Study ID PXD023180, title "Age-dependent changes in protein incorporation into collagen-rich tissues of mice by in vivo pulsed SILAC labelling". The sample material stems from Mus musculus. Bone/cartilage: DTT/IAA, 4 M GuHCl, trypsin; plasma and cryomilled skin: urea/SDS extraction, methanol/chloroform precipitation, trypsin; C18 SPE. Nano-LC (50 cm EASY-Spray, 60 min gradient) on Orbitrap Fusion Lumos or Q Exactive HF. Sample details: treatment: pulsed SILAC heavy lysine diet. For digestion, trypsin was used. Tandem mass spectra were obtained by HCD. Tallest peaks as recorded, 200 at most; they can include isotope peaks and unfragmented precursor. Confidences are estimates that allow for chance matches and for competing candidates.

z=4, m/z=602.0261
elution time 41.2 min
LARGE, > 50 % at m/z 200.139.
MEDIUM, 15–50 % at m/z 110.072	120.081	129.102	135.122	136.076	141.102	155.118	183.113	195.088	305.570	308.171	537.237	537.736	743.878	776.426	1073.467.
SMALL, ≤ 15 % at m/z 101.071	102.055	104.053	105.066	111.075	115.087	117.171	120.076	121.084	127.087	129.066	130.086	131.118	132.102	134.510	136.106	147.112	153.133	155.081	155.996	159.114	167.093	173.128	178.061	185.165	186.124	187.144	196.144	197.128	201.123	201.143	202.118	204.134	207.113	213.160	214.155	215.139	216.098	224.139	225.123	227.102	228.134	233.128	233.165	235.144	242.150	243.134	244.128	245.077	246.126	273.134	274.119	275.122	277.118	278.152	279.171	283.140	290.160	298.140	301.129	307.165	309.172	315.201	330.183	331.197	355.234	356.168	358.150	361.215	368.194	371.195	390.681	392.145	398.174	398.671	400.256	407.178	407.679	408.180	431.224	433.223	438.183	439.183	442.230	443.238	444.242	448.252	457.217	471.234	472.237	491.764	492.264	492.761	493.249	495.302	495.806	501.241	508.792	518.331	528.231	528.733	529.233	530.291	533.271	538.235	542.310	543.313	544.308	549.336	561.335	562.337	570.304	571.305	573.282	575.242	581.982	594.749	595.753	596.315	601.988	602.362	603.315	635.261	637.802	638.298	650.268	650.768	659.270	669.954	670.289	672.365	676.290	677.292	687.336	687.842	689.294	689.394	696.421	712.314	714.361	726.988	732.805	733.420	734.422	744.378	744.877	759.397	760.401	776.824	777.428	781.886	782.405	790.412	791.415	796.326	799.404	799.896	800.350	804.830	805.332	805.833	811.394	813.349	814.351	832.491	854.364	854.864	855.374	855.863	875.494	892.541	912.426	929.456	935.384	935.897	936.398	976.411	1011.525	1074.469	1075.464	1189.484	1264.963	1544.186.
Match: NILGHYVGSFEDPYHTHC[+57.0215]MK (very high, 99%)
Precursor error: +1.0 ppm | Explained intensity: 50% | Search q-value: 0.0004 | Taxon: Mus musculus
Labelled peaks: 200.14 (a2), 110.07 (imm H), 120.08 (imm F), 537.24 (y8 2+), 537.74 (y8 2+ M+1), 308.17 (internal-LGH), 129.10 (y1-H2O), 136.08 (imm Y), 195.09 (internal-GH), 1073.47 (y8), 228.13 (b2), 676.29 (y5), 813.35 (y6), 438.18 (y3), 538.24 (y8 2+ M+2), 575.24 (y4), 936.40 (y15 2+ M+1), 147.11 (y1), 471.23 (internal-LGHY), 805.33 (y13 2+ M+1), 528.23 (y8-H2O 2+), 407.18 (y6 2+), 273.13 (internal-HY-CO), 130.09 (y1-NH3), 935.90 (y15 2+), 804.83 (y13 2+), 1074.47 (y8 M+1), 358.15 (internal-GHY), 398.17 (y6-H2O 2+), 278.15 (y2), 854.86 (y14 2+ M+1), 594.75 (y9 2+), 805.83 (y13 2+ M+2), 167.09 (internal-GH-CO), 201.14 (a2 M+1), 854.36 (y14 2+), 301.13 (internal-HY), 528.73 (y8-H2O 2+ M+1), 677.29 (y5 M+1), 102.06 (imm E), 407.68 (y6 2+ M+1), 659.27 (y10 2+), 796.33 (y6-NH3), 245.08 (internal-ED), 670.29 (y16 3+ M+1), 121.08 (imm F M+1), 976.41 (y7), 457.22 (internal-GHYV), 111.08 (imm H M+1), 650.27 (y10-H2O 2+), 669.95 (y16 3+), 814.35 (y6 M+1), 1075.46 (y8 M+2), 104.05 (imm M), 244.13 (internal-VGS), 392.15 (internal-FED), 277.12 (internal-FE), 439.18 (y3 M+1), 732.81 (y11 2+), 408.18 (y6 2+ M+2), 309.17 (internal-LGH M+1), 529.23 (y8-H2O 2+ M+2), 472.24 (internal-LGHY M+1), 650.77 (y10-H2O 2+ M+1)